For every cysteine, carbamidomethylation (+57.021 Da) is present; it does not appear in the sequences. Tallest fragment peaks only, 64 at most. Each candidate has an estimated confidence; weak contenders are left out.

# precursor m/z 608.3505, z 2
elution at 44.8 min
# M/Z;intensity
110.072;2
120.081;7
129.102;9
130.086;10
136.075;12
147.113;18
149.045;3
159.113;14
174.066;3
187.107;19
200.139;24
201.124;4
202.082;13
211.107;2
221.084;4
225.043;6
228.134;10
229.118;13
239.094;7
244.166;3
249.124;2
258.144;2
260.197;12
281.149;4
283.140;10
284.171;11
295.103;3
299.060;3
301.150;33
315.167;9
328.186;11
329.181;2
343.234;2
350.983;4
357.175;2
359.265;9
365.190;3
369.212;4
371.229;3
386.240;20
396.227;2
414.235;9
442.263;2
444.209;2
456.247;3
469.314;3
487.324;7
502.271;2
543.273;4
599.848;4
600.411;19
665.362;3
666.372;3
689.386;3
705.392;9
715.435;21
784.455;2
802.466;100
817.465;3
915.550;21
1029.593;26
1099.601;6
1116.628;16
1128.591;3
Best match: VSNLSDLQVIK
Match probability: 99%
Other candidates: none
Formula: C53H94N14O18
Calculated monoisotopic mass: 1214.6871 Da
Explained intensity: 77%
From protein: Alanyl-tRNA editing protein Aarsd1 (AARSD1, Q9BTE6)
Protein positions: 214-224
Taxon: Homo sapiens
Neutral mass: 1214.686 Da
Fragment assignments: 129.102 [y1-18], 130.086 [y1-17], 147.113 [y1], 159.113 [a2], 187.107 [b2], 200.139 [int NL-28], 201.124 [int LS], 202.082 [int SN], 228.134 [int NL], 229.118 [int DL], 260.197 [y2], 283.140 [b3-18], 301.150 [b3], 315.167 [int SNL], 357.175 [int DLQ], 359.265 [y3], 386.240 [a4], 396.227 [b4-18], 414.235 [b4], 444.209 [int SDLQ], 456.247 [int DLQV], 469.314 [y4-18], 487.324 [y4], 600.411 [y5], 715.435 [y6], 784.455 [y7-18], 802.466 [y7], 915.550 [y8], 1029.593 [y9], 1099.601 [y10-17], 1116.628 [y10]

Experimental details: Sample: Homo sapiens. MS/MS fragmentation: HCD.